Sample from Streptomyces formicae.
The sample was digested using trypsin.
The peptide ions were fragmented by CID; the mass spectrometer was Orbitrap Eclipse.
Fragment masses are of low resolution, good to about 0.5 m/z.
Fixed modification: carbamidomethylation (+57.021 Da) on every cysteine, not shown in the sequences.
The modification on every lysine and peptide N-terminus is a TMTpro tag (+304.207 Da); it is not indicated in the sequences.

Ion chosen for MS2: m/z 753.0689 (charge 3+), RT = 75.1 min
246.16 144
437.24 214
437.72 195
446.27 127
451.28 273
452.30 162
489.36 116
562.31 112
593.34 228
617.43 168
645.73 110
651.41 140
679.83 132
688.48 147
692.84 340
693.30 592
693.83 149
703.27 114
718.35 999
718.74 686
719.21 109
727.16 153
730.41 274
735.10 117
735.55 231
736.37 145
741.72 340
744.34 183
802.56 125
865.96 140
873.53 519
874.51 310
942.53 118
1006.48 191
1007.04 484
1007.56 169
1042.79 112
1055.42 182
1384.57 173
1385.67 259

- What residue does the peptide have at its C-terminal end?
  It is arginine (R).

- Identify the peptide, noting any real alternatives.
  IAQANAPLTDDLHFAEAR
ID confidence: secure

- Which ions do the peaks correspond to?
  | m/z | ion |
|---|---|
| 246.16 | y2 |
| 446.27 | y4 |
| 593.34 | y5 |
| 730.41 | y6 |
| 1384.57 | y12 |
| 693.30 | y12++ |
| 489.36 | b2 |
| 617.43 | b3 |
| 688.48 | b4 |
| 802.56 | b5 |
| 873.53 | b6 |
| 437.24 | b6++ |
| 1006.48 | b16++ |
| 874.51 | b6 isotope |

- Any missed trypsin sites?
  None present.

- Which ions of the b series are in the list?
  b2, b3, b4, b5, b6 and b16.